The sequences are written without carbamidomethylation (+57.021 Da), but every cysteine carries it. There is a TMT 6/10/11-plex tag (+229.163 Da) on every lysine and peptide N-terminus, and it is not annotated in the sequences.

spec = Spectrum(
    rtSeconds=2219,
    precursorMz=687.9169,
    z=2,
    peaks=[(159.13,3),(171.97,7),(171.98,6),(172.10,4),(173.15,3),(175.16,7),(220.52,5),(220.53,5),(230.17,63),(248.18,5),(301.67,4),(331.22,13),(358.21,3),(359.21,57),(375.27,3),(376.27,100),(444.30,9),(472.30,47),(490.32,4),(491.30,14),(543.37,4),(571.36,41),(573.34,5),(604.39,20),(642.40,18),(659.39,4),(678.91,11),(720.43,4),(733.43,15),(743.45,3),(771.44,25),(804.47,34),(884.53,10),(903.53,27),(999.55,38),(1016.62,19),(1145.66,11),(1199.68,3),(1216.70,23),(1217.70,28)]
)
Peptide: EIVAELDK [firm]
Modified residues: only the fixed ones; Elemental formula: C56[13C]8H109N11[15N]2O19; Mass error: +1.5 ppm; Bonds covered: 7 of 7; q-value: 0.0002; Protein match: ATP-dependent protease ATPase subunit HslU (hslU, A0A6P1ZLK7); Protein's organism: Oceanidesulfovibrio marinus; Measured neutral mass: 1373.819 Da
Peak annotations: {"y(1)": 376.27, "y(2)": 491.30, "y(3)": 604.39, "y(4)": 733.43, "y(5)": 804.47, "y(6)": 903.53, "y(7)": 1016.62, "b(1)": 359.21, "b(2)": 472.30, "b(3)": 571.36, "b(4)": 642.40, "b(5)": 771.44, "b(6)": 884.53, "b(7)": 999.55, "y(4)-H2O++": 358.21, "a(1)": 331.22, "a(2)": 444.30, "a(3)": 543.37, "a(5)": 743.45, "prec-H2O++": 678.91, "tag ion": 230.17}

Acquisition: The sample was obtained from Oceanidesulfovibrio marinus. Conditions of this sample: run type: fraction series; strain: CS1; material: cells. enzyme=trypsin. For these measurements the instrument was Q Exactive Plus and fragmentation was done by HCD.